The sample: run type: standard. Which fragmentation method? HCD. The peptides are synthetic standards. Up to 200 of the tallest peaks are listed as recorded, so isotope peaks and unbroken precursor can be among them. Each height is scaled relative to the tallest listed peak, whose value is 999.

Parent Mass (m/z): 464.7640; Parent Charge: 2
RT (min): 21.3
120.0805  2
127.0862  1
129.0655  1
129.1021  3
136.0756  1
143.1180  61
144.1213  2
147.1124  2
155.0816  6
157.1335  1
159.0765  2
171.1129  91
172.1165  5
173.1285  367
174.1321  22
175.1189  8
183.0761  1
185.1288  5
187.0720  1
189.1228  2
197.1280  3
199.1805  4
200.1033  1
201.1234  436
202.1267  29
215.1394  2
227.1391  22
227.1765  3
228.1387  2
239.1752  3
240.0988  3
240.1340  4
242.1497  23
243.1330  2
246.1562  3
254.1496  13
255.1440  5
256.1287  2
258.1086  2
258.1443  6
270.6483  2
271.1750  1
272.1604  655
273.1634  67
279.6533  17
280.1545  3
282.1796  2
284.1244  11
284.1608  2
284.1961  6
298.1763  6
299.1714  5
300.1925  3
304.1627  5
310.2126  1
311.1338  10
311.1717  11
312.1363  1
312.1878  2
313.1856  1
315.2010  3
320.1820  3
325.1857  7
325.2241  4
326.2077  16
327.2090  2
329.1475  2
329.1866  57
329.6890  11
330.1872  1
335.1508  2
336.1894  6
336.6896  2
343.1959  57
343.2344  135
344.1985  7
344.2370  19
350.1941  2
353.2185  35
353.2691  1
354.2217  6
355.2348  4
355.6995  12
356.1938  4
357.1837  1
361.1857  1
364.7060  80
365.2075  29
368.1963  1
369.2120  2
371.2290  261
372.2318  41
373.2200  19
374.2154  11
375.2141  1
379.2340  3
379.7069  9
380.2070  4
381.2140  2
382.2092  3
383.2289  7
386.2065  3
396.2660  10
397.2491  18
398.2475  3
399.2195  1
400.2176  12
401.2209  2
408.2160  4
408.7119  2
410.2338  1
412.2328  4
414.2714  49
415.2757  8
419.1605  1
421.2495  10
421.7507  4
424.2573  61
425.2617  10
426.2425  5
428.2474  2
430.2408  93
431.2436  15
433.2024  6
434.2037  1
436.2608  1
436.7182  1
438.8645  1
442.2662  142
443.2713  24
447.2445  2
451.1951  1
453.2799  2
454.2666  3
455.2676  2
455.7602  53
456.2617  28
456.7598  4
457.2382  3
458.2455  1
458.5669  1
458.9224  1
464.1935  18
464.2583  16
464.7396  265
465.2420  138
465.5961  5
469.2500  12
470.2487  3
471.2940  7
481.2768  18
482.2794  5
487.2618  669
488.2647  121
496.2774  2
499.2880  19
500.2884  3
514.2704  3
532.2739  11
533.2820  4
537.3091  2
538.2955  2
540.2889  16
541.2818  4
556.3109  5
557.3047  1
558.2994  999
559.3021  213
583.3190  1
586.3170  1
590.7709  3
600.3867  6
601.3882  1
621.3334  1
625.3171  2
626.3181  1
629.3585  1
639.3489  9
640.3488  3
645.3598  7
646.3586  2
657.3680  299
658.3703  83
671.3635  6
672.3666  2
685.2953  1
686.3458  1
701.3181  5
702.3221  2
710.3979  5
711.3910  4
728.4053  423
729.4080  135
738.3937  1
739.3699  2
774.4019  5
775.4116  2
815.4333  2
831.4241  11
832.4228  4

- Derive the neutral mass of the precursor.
  The value is 927.513 Da, the product of (m/z − 1.00728) and 2.

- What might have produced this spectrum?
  {"SLAVAGGTPR": "99%"}

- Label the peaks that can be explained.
  - 175.1189: y1
- 373.2200: y3
- 430.2408: y4
- 487.2618: y5
- 558.2994: y6
- 279.6533: y6^2+
- 329.1866: y7^2+
- 728.4053: y8
- 364.7060: y8^2+
- 421.2495: y9^2+
- 201.1234: b2
- 272.1604: b3
- 371.2290: b4
- 442.2662: b5
- 499.2880: b6
- 556.3109: b7
- 255.1440: y2-17
- 356.1938: y3-17
- 412.2328: y4-18
- 469.2500: y5-18
- 540.2889: y6-18
- 270.6483: y6-18^2+
- 320.1820: y7-18^2+
- 710.3979: y8-18
- 355.6995: y8-18^2+
- 254.1496: b3-18
- 353.2185: b4-18
- 424.2573: b5-18
- 481.2768: b6-18
- 538.2955: b7-18
- 639.3489: b8-18
- 173.1285: a2
- 343.2344: a4
- 414.2714: a5
- 471.2940: a6
- 455.7602: precursor-18^2+
- 129.0655: internal-AG
- 143.1180: internal-AV-28
- 157.1335: internal-LA-28
- 159.0765: internal-GT
- 171.1129: internal-AV
- 185.1288: internal-LA
- 242.1497: internal-AVA
- 256.1287: internal-GTP
- 284.1961: internal-LAV
- 299.1714: internal-AVAG
- 355.2348: internal-LAVA
- 144.1213: internal-AV-28 iso1
- 172.1165: internal-AV iso1
- 174.1321: a2 iso1
- 202.1267: b2 iso1
- 273.1634: b3 iso1
- 280.1545: y6^2+ iso1
- 329.6890: y7^2+ iso1
- 330.1872: y7^2+ iso2
- 344.2370: a4 iso1
- 354.2217: b4-18 iso1
- 365.2075: y8^2+ iso1
- 372.2318: b4 iso1
- 415.2757: a5 iso1
- 421.7507: y9^2+ iso1
- 425.2617: b5-18 iso1
- 431.2436: y4 iso1
- 443.2713: b5 iso1
- 456.2617: precursor-18^2+ iso1
- 456.7598: precursor-18^2+ iso2
- 470.2487: y5-18 iso1
- 482.2794: b6-18 iso1
- 488.2647: y5 iso1
- 500.2884: b6 iso1
- 559.3021: y6 iso1
- 640.3488: b8-18 iso1
- 729.4080: y8 iso1

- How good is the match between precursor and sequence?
  Computed m/z 464.7642, giving -0.4 ppm error.

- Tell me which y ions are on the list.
  y1, y3, y4, y5, y6, y7, y8 and y9.

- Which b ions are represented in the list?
  b2, b3, b4, b5, b6 and b7.

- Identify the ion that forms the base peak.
  Peak at m/z 558.2994, assigned y6: the last 6 residues (AGGTPR), charge 1+.